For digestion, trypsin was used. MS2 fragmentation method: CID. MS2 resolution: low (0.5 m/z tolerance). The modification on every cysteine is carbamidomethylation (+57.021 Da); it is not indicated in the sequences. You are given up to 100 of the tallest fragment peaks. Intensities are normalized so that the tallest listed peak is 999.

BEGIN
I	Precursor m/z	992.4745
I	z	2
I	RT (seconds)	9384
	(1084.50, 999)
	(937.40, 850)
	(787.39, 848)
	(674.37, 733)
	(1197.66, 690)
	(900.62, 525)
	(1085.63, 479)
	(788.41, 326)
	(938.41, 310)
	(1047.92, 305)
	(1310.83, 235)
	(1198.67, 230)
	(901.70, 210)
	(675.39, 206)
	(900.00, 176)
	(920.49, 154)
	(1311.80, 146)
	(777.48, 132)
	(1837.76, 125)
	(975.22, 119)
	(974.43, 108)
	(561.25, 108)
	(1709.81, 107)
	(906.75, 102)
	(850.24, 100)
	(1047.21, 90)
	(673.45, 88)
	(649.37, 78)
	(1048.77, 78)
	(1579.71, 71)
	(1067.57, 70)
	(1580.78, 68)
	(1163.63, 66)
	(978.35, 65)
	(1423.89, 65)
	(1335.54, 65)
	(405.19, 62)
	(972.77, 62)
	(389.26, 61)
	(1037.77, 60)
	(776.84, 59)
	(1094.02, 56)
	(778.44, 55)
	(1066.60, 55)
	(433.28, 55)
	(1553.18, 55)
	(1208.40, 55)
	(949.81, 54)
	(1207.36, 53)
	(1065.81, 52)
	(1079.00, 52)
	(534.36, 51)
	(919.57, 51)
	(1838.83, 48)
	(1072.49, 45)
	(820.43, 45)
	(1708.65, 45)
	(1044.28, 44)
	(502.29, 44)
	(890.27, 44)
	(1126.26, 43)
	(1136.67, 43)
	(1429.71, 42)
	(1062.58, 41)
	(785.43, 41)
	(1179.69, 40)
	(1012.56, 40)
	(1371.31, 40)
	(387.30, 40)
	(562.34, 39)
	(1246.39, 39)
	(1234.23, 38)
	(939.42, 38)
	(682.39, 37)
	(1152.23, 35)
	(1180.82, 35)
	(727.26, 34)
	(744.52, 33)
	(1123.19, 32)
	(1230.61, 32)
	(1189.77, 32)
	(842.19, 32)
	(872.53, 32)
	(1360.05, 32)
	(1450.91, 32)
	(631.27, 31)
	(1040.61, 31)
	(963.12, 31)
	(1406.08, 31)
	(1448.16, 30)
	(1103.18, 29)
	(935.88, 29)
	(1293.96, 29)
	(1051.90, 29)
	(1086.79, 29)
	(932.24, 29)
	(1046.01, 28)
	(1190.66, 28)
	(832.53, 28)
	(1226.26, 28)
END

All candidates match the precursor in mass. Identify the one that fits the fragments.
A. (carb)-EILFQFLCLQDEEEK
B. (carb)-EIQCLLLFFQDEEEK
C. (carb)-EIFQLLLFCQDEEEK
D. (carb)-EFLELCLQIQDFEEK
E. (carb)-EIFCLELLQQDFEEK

Choice C ((carb)-EIFQLLLFCQDEEEK).

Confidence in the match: 90%
Explained peaks: 387.30 -> y3-H2O, 433.28 -> b3, 534.36 -> y4, 561.25 -> b4, 562.34 -> b4 isotope, 631.27 -> y5-H2O, 649.37 -> y5, 674.37 -> b5, 675.39 -> b5 isotope, 777.48 -> y6, 778.44 -> y6 isotope, 787.39 -> b6, 788.41 -> b6 isotope, 850.24 -> y13++, 900.62 -> b7, 901.70 -> b7 isotope, 906.75 -> y14++, 920.49 -> y7-NH3, 937.40 -> y7, 938.41 -> y7 isotope, 1047.92 -> b8, 1048.77 -> b8 isotope, 1066.60 -> y8-H2O, 1084.50 -> y8, 1085.63 -> y8 isotope, 1189.77 -> b9-H2O, 1197.66 -> y9, 1198.67 -> y9 isotope, 1310.83 -> y10, 1311.80 -> y10 isotope, 1450.91 -> b11, 1579.71 -> b12, 1580.78 -> b12 isotope, 1837.76 -> b14, 1838.83 -> b14 isotope